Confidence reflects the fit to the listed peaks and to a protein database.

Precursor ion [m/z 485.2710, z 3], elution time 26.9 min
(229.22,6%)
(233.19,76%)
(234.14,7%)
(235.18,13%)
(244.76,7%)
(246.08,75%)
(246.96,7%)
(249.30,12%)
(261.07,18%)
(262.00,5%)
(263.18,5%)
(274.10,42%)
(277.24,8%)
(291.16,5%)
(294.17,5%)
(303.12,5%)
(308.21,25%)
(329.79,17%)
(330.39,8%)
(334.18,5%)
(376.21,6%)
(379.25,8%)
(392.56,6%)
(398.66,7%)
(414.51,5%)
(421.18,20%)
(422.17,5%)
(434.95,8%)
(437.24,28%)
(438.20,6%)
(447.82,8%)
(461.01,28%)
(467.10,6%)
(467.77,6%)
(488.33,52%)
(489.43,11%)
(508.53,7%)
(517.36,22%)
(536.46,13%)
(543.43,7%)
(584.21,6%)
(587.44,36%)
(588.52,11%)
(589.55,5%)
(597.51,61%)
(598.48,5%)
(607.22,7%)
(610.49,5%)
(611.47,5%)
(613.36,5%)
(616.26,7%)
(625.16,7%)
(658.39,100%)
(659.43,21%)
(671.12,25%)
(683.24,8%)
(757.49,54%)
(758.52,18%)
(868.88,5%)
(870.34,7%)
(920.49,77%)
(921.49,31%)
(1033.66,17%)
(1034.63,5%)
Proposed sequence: LFC(+57.02)IYVAVGQKR
Confidence: 0.99
PTMs: carbamidomethylation on C3
Elemental formula: C67H108N18O16S
Calculated mass: 1452.7911 Da
Error: +0.0 ppm
Intensity explained: 64%
Cleavages seen: 8 of 11
Species: Caenorhabditis elegans
Order not shown by the fragments: G9-R12
Explained peaks:
a2+: 233.19
y4++: 244.76
b2+: 261.07
y5++: 294.17
y6++: 329.79
y7++: 379.25
b3+: 421.18
b3+ isotope: 422.17
y8++: 461.01
y4+: 488.33
y4+ isotope: 489.43
y9++: 517.36
y5+: 587.44
y5+ isotope: 588.52
y10++: 597.51
y6+: 658.39
y6+ isotope: 659.43
y11++: 671.12
y7+: 757.49
y7+ isotope: 758.52
y8+: 920.49
y8+ isotope: 921.49
y9+: 1033.66
y9+ isotope: 1034.63

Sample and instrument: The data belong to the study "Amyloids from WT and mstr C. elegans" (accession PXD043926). Sample origin: Caenorhabditis elegans. Experimental condition: strain: N2; genotype: wild type; material: whole worms; time: young adult; extract: amyloid enrichment (water-recovered, NaCl-precipitated insoluble fraction). Digest: trypsin. The spectra come from Orbitrap Fusion Lumos, and fragmentation was by HCD. Fragment masses are of low resolution, good to about 0.5 m/z.